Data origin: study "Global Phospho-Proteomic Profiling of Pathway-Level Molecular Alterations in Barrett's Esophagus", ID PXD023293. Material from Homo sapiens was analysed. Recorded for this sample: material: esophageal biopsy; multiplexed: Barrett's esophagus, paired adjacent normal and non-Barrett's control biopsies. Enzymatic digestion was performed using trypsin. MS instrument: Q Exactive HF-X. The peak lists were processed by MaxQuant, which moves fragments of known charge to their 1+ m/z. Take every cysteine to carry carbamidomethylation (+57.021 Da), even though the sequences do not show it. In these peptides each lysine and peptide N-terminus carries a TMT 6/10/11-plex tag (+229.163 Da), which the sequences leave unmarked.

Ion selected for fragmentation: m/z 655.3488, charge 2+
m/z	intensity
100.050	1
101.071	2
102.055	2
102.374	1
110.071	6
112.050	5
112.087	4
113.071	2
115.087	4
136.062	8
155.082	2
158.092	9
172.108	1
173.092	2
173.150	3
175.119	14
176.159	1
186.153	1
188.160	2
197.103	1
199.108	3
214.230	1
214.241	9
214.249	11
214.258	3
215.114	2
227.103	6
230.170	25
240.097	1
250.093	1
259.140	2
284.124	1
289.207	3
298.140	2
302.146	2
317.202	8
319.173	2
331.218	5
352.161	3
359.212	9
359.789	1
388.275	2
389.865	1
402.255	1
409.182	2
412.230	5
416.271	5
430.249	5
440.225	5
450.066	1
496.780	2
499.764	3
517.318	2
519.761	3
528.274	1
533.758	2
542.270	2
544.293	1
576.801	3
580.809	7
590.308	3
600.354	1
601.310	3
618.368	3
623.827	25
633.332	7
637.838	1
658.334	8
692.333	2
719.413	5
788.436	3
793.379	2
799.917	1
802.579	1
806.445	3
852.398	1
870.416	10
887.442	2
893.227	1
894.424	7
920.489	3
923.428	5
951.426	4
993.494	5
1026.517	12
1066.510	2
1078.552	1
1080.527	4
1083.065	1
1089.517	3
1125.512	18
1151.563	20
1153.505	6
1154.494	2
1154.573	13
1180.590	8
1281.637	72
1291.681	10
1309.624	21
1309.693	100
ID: SVTTTSNASGR [fairly confident, 90%]
Precursor mass error: -0.5 ppm
Matched intensity: 34%
Bonds covered: 10 of 10
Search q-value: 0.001
Protein: Keratin, type I cytoskeletal 13 (KRT13, P13646)
Observed mass: 1308.683 Da
What each peak is:
* 112.09 = immonium R-NH3
* 158.09 = y1-NH3
* 175.12 = y1
* 215.11 = y2-NH3
* 230.17 = intact tag
* 289.21 = a1
* 302.15 = y3-NH3
* 317.20 = b1
* 319.17 = y3
* 388.28 = a2
* 416.27 = b2
* 517.32 = b3
* 600.35 = b4-H2O
* 618.37 = b4
* 692.33 = y7
* 719.41 = b5
* 788.44 = b6-H2O
* 793.38 = y8
* 806.45 = b6
* 894.42 = y9
* 920.49 = b7
* 993.49 = y10
* 1078.55 = b9
* 1309.69 = precursor